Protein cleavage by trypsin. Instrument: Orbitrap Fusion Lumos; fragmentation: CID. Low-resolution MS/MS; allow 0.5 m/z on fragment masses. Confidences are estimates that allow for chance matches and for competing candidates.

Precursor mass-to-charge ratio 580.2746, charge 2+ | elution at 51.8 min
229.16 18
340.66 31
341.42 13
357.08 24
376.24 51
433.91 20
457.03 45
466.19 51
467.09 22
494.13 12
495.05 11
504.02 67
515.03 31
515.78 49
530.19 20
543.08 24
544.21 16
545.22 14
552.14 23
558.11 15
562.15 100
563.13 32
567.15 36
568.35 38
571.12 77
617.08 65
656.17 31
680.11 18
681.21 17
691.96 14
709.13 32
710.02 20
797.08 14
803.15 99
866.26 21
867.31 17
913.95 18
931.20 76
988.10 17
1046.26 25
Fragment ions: 504.02 is y3, 617.08 is y4, 803.15 is y5, 931.20 is y6, 466.19 is y6++, 1046.26 is y7, 357.08 is b3, 543.08 is b4, 656.17 is b5, 866.26 is b6-H2O, 571.12 is prec-H2O++
Suggested sequence: LDQWLC[Nethylmaleimide]EK
Confidence: 0.99
Other candidates: n/a
PTMs: N-ethylmaleimide on C6
Monoisotopic mass: 1158.5379 Da
Mass error: -2.8 ppm
Cleavages seen: 5 of 7
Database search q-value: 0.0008
From protein: Alpha-lactalbumin (LALBA, P00711)
Protein positions: 134-141
Neutral mass: 1158.535 Da
Residues whose order the peaks leave open: C6-K8